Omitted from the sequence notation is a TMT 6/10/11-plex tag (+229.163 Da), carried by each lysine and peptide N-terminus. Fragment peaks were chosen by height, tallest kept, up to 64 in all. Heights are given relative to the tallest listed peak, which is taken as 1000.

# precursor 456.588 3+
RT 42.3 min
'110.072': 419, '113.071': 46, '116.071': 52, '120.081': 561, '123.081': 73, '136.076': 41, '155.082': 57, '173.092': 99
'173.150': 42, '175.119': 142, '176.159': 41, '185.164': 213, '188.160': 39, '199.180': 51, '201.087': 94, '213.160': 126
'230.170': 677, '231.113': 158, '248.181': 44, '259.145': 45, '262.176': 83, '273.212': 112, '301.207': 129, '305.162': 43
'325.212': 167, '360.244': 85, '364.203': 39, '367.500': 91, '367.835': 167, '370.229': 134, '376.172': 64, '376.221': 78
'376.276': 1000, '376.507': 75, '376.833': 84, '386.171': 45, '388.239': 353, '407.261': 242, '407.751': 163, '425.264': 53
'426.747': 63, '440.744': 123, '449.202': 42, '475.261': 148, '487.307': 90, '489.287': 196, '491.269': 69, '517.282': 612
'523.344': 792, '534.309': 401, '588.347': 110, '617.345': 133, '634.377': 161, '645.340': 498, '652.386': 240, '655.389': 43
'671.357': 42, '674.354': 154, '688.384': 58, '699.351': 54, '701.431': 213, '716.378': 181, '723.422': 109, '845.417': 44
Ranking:
* ASEQAEFK (99%)
Modifications: only the fixed ones | Molecular formula: C55[13C]8H100N12[15N]2O19 | Monoisotopic mass: 1366.7498 Da | Matched intensity: 59% | Cleavages seen: 7 of 7 | Source protein: Myosin-binding protein C, fast-type (MYBPC2, A0A3Q2KR66) | Protein positions: 521-528 | Stretches of unproven order: none
Fragment annotation: 120.081 -> imm. F, 173.092 -> AE-CO internal, 201.087 -> AE internal, 230.170 -> intact tag, 262.176 -> y2++, 273.212 -> a1, 301.207 -> b1, 360.244 -> a2, 370.229 -> b2-H2O, 376.276 -> y1, 388.239 -> b2, 489.287 -> a3, 517.282 -> b3, 523.344 -> y2, 617.345 -> a4, 634.377 -> y3-H2O, 645.340 -> b4, 652.386 -> y3, 688.384 -> a5, 699.351 -> b5-NH3, 716.378 -> b5, 723.422 -> y4, 845.417 -> b6

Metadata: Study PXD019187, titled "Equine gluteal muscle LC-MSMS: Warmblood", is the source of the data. Sample species: Equus caballus. Snap-frozen gluteal muscle in RIPA buffer; FASP trypsin digest; C18 desalting; TMT10 labelling, pooled; OFFGEL fractionation into 12 fractions; EASY-nLC 1200 C18 nano-LC; Q Exactive HF-X, top 20 HCD. enzyme=trypsin.